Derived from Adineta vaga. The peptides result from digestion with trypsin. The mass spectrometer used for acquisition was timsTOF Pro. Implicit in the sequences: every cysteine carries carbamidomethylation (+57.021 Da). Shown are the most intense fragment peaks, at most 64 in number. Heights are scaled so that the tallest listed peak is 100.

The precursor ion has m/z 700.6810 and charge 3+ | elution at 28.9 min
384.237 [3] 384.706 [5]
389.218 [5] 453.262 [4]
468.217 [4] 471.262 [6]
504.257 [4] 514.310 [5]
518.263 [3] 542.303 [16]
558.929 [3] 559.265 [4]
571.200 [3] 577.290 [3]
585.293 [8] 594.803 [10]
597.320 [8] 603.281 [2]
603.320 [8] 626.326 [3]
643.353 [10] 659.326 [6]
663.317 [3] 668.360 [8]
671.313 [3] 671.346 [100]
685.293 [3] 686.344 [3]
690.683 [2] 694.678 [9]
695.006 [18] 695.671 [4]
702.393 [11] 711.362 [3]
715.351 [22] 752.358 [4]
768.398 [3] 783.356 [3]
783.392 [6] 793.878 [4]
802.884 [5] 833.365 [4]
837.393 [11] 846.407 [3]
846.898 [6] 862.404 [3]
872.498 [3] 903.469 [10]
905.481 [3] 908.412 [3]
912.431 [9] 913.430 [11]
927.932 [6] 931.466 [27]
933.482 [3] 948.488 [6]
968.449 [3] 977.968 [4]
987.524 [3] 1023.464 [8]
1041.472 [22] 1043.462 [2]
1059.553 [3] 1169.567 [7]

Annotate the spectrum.
* 597.320 = y5
* 668.360 = y6 +A
* 783.392 = y7 +D
* 912.431 = y8 +E
* 1041.472 = y9 +E
* 1169.567 = y10 +K
* 585.293 = y10(2+)
* 715.351 = y12(2+) +PY
* 384.237 = b4
* 471.262 = b5 +S
* 542.303 = b6 +A
* 671.346 = b7 +E
* 768.398 = b8 +P
* 384.706 = b8(2+)
* 931.466 = b9 +Y
* 1059.553 = b10 +K
* 594.803 = b11(2+) +E
* 659.326 = b12(2+) +E
* 752.358 = b14(2+) +DA
* 802.884 = b15(2+) +T
* 846.407 = b16(2+) +S
* 927.932 = b17(2+) +Y
* 1023.464 = y9-H2O
* 453.262 = b5-H2O
* 793.878 = b15-H2O(2+)
* 837.393 = b16-H2O(2+)
* 968.449 = b18-H2O(2+)
* 514.310 = a6
* 643.353 = a7
* 903.469 = a9
* 694.678 = precursor-H2O(3+)
* 695.006 = precursor-NH3(3+)
* 389.218 = int. PYK
* 518.263 = int. EPYK

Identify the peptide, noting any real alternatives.
RGAVSAEPYKEEDATSYVK
Estimated confidence: 99%